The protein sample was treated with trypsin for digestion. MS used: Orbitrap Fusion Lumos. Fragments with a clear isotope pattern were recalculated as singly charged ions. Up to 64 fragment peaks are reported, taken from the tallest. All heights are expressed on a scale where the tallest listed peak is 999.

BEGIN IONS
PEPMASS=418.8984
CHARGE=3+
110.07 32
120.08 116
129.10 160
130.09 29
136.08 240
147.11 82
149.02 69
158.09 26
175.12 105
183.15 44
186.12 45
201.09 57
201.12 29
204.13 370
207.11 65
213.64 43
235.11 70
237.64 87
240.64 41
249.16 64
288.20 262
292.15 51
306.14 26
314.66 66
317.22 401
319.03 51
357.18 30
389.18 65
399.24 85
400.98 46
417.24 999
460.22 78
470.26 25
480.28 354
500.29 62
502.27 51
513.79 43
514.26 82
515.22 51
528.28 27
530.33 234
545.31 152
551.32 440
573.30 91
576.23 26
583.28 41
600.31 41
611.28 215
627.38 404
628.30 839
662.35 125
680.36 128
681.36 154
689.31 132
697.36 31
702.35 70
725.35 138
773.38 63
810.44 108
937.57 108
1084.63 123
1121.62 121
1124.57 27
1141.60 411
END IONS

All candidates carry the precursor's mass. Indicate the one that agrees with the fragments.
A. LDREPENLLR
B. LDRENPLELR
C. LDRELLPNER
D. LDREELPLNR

B, LDRENPLELR. Ion matches (b and y): 5 for A, 11 for B, 4 for C and 4 for D.

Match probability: 99%
Ions assigned: 417.24 [y3+]; 628.30 [b5+]; 1141.60 [y9+]; 627.38 [y5+]; 288.20 [y2+]; 530.33 [y4+]; 611.28 [b5-NH3+]; 725.35 [b6+]; 175.12 [y1+]; 399.24 [y3-H2O+]; 514.26 [b4+]; 314.66 [b5++]; 515.22 [DREN internal]; 513.79 [y8++]; 600.31 [a5+]; 697.36 [a6+]; 201.12 [a2+]; 1124.57 [y9-NH3+]; 306.14 [b5-NH3++]; 158.09 [y1-NH3+]